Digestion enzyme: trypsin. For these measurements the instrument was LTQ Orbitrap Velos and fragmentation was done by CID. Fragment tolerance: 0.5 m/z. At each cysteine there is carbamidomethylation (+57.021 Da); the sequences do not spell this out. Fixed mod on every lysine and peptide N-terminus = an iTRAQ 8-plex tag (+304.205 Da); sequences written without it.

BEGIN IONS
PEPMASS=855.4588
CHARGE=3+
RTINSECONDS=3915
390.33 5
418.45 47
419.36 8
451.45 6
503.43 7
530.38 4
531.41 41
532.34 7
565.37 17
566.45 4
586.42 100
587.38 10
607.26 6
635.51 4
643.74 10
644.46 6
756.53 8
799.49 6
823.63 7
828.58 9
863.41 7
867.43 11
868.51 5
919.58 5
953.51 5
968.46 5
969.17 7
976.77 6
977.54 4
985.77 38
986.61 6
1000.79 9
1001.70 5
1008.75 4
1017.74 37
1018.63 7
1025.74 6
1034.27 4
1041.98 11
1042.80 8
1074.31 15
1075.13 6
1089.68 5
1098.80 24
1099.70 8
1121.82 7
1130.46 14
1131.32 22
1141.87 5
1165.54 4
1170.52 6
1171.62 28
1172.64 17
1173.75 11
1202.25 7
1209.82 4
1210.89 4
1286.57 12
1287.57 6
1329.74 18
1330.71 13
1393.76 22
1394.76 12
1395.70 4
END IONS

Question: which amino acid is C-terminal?
Residue: lysine (K).

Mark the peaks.
  451.45 y1
  565.37 y2
  1171.62 y7
  586.42 y7^2+
  1286.57 y8
  643.74 y8^2+
  969.17 y13^2+
  1017.74 y14^2+
  1074.31 y15^2+
  418.45 b1
  531.41 b2
  756.53 b4
  1165.54 b7
  1393.76 b9
  1000.79 b14^2+
  390.33 a1
  503.43 a2
  419.36 b1 isotope
  532.34 b2 isotope
  566.45 y2 isotope
  1172.64 y7 isotope
  1287.57 y8 isotope
  1394.76 b9 isotope

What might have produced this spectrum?
LLPQVM[+15.9949]YLDGYDRDNK (99%)